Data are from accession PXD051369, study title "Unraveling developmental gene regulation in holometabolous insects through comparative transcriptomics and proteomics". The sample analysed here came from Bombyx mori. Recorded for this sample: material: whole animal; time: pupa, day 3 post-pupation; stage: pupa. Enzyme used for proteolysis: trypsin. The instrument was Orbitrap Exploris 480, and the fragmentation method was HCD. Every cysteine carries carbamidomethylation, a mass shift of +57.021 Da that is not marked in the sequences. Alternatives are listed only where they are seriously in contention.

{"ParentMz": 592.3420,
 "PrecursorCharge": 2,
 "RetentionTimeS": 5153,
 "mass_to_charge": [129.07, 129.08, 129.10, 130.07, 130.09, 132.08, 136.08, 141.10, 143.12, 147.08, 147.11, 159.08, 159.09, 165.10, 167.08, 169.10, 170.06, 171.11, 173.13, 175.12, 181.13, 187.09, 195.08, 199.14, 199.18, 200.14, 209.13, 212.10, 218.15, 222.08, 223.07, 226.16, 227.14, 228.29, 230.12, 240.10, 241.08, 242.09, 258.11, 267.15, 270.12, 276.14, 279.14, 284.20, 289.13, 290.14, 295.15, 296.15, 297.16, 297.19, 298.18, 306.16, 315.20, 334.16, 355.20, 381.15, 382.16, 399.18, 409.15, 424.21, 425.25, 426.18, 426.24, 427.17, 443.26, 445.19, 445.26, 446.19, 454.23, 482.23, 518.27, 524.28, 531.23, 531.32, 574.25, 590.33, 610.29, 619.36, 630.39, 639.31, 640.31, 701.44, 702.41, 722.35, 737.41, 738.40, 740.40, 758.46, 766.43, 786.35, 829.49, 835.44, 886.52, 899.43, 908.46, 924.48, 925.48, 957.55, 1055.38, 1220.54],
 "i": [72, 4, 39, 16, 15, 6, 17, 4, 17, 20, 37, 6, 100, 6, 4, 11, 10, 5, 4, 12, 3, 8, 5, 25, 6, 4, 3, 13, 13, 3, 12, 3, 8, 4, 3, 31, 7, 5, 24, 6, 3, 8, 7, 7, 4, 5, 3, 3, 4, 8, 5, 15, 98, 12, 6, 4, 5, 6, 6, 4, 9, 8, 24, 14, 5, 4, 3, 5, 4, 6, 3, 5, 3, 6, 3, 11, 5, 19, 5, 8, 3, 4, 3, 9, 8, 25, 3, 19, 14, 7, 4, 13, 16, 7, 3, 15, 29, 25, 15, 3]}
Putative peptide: (ac)-ALAGAGAVLTAAR, toss-up
Neutral mass: 1182.669 Da
Peak assignments:
175.12,y1
199.14,a2
209.13,b2-H2O
227.14,b2
298.18,b3
355.20,b4
426.24,b5
531.32,y5
630.39,y6
701.44,y7
758.46,y8
829.49,y9
886.52,y10
957.55,y11